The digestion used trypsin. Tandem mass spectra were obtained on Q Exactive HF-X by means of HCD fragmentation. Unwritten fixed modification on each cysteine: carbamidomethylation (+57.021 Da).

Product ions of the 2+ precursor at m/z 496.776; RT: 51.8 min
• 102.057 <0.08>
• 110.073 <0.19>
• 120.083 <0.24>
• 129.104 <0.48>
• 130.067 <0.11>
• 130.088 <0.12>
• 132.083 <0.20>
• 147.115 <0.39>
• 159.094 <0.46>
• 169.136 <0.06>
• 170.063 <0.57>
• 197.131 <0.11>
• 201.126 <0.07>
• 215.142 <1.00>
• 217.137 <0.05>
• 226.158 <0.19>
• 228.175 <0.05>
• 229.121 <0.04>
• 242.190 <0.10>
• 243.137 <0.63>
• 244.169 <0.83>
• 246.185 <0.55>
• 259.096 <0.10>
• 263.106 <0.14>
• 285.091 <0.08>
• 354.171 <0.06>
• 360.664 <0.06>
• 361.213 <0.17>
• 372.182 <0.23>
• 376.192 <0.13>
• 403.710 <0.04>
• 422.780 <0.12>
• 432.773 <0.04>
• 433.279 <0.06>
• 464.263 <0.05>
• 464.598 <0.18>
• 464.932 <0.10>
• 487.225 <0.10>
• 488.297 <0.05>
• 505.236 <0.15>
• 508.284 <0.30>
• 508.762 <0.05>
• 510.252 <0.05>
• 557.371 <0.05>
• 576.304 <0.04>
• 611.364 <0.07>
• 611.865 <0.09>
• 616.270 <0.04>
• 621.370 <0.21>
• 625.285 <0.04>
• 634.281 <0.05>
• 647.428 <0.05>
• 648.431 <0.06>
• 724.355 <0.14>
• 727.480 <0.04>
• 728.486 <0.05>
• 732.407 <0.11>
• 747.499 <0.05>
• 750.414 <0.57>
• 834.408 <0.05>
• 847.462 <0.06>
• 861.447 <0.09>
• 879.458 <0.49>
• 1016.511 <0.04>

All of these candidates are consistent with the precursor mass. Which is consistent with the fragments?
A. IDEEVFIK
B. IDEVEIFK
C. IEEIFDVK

Answer: C, IEEIFDVK. b and y ions matched to peaks: 3 for A, 3 for B and 9 for C.

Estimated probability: 99%
Assignments: 102.06 [E immonium], 120.08 [F immonium], 129.10 [y1-H2O], 130.09 [y1-NH3], 147.12 [y1], 215.14 [a2], 228.18 [y2-H2O], 243.14 [b2], 246.19 [y2], 259.10 [internal-EE], 263.11 [internal-FD], 354.17 [b3-H2O], 361.21 [y3], 372.18 [b3], 376.19 [internal-IFD], 505.24 [internal-EIFD], 508.28 [y4], 621.37 [y5], 732.41 [y6-H2O], 750.41 [y6], 861.45 [y7-H2O], 879.46 [y7]